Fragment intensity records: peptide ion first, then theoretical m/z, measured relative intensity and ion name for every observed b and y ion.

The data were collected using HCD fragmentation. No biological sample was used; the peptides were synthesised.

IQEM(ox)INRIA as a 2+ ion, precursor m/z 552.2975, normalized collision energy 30
'203.14': 4 y2
'242.15': 59 b2
'359.24': 11 y3
'367.20': 3 y6++
'371.19': 13 b3
'431.73': 3 y7++
'451.23': 29 b7++
'473.28': 28 y4
'495.76': 13 y8++
'507.77': 9 b8++
'518.23': 7 b4
'586.37': 23 y5
'733.40': 22 y6
'862.45': 100 y7
'901.46': 7 b7
'990.50': 16 y8

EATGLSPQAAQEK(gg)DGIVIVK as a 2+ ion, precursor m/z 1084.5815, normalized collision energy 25
'147.11': 6 y1
'246.18': 21 y2
'359.27': 23 y3
'458.33': 19 y4
'472.24': 18 b5
'559.27': 28 b6
'628.44': 18 y6
'743.47': 7 y7
'784.38': 8 b8
'805.45': 100 y14++
'848.97': 55 y15++
'855.42': 13 b9
'905.51': 9 y16++
'926.46': 11 b10
'934.02': 14 y17++
'961.99': 8 b18++
'984.54': 29 y18++
'1011.53': 5 b19++
'1183.56': 6 b12
'1242.71': 17 y10
'1313.74': 20 y11
'1384.78': 15 y12
'1609.89': 58 y14
'1696.92': 17 y15

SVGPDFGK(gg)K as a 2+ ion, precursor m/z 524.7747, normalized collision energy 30
'147.11': 6 y1
'187.11': 31 b2
'244.13': 9 b3
'389.25': 6 y2
'403.21': 68 y6++
'431.72': 81 y7++
'446.27': 24 y3
'481.26': 4 y8++
'593.34': 29 y4
'708.37': 26 y5
'805.42': 25 y6
'862.44': 100 y7

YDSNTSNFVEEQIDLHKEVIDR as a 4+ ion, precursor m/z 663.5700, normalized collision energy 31
'175.12': 24 y1
'279.10': 19 b2
'290.15': 3 y2
'380.22': 2 y6++
'403.23': 4 y3
'448.75': 5 y7++
'480.17': 2 b4
'502.30': 9 y4
'505.29': 13 y8++
'562.81': 14 y9++
'581.22': 4 b5
'619.35': 21 y10++
'631.34': 17 y5
'683.38': 15 y11++
'747.90': 33 y12++
'759.44': 15 y6
'782.30': 12 b7
'812.42': 100 y13++
'861.95': 43 y14++
'896.49': 14 y7
'929.36': 13 b8
'935.49': 14 y15++
'992.51': 13 y16++
'1009.58': 8 y8
'1036.03': 9 y17++
'1086.55': 5 y18++
'1124.61': 11 y9
'1237.69': 4 y10

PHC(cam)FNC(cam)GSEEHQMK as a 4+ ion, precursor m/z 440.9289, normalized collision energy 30
'147.11': 64 y1
'235.12': 100 b2
'272.14': 4 y4++
'278.15': 16 y2
'328.63': 20 b5++
'336.66': 12 y5++
'369.15': 28 y9+++
'395.15': 56 b3
'401.18': 16 y6++
'406.21': 16 y3
'444.70': 48 y7++
'473.21': 56 y8++
'542.22': 12 b4
'543.27': 32 y4
'553.22': 20 y9++
'656.26': 24 b5
'672.31': 24 y5
'801.36': 12 y6
'945.41': 12 y8

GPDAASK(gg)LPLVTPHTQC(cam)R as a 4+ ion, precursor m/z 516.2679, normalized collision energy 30
'155.08': 7 b2
'175.12': 3 y1
'270.11': 15 b3
'335.15': 1 y2
'341.15': 10 b4
'351.16': 8 y5++
'371.18': 2 b7++
'399.69': 28 y6++
'403.55': 32 y10+++
'412.18': 11 b5
'427.72': 2 b8++
'450.21': 12 y7++
'463.21': 3 y3
'499.21': 3 b6
'499.75': 19 y8++
'533.95': 2 b15+++
'550.96': 2 y13+++
'556.29': 17 y9++
'564.26': 9 y4
'574.64': 1 y14+++
'598.32': 2 y15+++
'604.81': 100 y10++
'661.36': 11 y11++
'701.31': 4 y5
'741.35': 16 b7
'798.37': 50 y6
'854.44': 7 b8
'899.42': 20 y7
'998.48': 13 y8
'1111.57': 2 y9
'1208.62': 1 y10

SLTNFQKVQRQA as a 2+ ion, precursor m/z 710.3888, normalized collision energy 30
'201.12': 9 b2
'374.21': 36 y3
'416.21': 23 b4
'502.27': 56 y4
'559.81': 54 y9++
'563.28': 15 b5
'601.34': 100 y5
'601.84': 42 b10++
'610.33': 17 y10++
'665.86': 41 b11++
'729.44': 70 y6
'857.50': 83 y7
'918.50': 17 b8
'1004.56': 49 y8
'1118.61': 39 y9

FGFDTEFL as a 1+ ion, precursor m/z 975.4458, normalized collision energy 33
'132.10': 12 y1
'205.10': 71 b2
'279.17': 50 y2
'352.17': 47 b3
'467.19': 100 b4
'568.24': 21 b5
'697.28': 27 b6

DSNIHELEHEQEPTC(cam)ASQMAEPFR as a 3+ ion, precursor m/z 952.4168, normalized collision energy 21
'317.11': 7 b3
'419.24': 57 y3
'548.28': 21 y4
'567.25': 7 b5
'619.32': 14 y5
'666.79': 21 b11++
'697.81': 64 y12++
'731.32': 100 b12++
'750.36': 14 y6
'762.33': 7 y13++
'830.37': 14 b14++
'878.42': 7 y7
'910.38': 14 b15++
'938.42': 14 b8
'945.90': 29 b16++
'959.41': 14 y16++
'965.45': 21 y8
'989.42': 14 b17++
'1036.49': 14 y9
'1053.45': 14 b18++
'1118.97': 14 b19++
'1145.00': 7 y19++
'1154.48': 14 b20++
'1196.52': 7 y10
'1213.53': 29 y20++
'1219.01': 36 b21++
'1332.58': 7 b11
'1394.62': 36 y12
'1461.62': 21 b12